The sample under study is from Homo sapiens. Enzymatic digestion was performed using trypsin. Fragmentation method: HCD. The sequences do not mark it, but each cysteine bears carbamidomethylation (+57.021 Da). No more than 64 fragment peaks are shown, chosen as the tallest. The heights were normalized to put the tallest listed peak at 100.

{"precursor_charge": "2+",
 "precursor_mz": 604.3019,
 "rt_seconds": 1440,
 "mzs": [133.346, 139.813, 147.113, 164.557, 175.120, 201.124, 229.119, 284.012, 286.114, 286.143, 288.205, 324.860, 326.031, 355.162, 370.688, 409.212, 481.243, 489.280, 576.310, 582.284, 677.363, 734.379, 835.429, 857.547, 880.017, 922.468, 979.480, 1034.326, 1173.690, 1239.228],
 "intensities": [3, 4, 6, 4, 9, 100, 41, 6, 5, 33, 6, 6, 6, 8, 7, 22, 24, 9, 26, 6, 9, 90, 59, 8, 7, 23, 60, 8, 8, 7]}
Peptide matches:
#1 DLGSTGTSSVQR | 0.99
PTMs: none
Formula: C47H82N16O21
Explained intensity: 84%
Cleavages seen: 8 of 11
Species: Homo sapiens
Assigned peaks:
y1	175.120
y4	489.280
y5	576.310
y6	677.363
y7	734.379
y8	835.429
y9	922.468
y10	979.480
b2	229.119
b3	286.143
y8-H2O²⁺	409.212
y10-H2O²⁺	481.243
b4-H2O	355.162
a2	201.124